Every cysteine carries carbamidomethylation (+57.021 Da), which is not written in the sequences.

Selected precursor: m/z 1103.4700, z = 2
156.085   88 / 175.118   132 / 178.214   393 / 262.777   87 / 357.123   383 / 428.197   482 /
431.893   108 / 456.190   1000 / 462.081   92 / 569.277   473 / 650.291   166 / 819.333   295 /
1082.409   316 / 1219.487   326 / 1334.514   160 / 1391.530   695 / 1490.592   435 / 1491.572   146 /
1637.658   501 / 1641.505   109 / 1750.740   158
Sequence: CVN[-17.0265]VIFVGDHGMEDVTCDR, medium, 75%; anything else, very low, 25%
Interpreted peaks: 175.118 -> y1; 650.291 -> y5; 1082.409 -> y9; 1219.487 -> y10; 1334.514 -> y11; 1391.530 -> y12; 1490.592 -> y13; 1637.658 -> y14; 819.333 -> y14^2+; 1750.740 -> y15; 357.123 -> b3; 456.190 -> b4; 569.277 -> b5; 428.197 -> a4

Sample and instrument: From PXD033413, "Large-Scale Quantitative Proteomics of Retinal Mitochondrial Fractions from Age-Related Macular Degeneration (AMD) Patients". Taxonomy: Homo sapiens. The sample: material: retinal pigment epithelium, organelle-enriched fraction; clinical group: no AMD (Minnesota Grading System stage 1). Proteolysis: trypsin. The instrument used was Orbitrap Fusion Lumos.